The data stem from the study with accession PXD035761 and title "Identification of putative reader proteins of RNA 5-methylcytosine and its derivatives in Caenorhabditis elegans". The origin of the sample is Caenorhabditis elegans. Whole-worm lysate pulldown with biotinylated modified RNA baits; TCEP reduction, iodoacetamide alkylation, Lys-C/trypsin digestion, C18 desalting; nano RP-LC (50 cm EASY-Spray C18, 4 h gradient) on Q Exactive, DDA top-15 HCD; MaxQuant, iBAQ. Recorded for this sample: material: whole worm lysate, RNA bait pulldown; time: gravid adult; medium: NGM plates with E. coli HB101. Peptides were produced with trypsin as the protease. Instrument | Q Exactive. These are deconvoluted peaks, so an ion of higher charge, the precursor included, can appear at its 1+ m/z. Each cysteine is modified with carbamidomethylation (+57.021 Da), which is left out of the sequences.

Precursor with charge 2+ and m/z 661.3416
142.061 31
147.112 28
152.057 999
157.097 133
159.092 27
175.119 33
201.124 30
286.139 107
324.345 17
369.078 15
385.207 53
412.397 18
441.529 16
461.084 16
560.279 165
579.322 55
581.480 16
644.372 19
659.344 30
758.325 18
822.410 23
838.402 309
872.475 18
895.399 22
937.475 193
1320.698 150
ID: GVEVVGSDYAGIR
Estimated confidence: near certain
Also possible: none
Mods: none; Matched intensity: 35%; Order not shown by the fragments: G1-V2, G6-D8, Y9-I12
Marked peaks:
838.402 → y8
937.475 → y9
157.097 → b2
286.139 → b3
579.322 → y5
385.207 → b4
175.119 → y1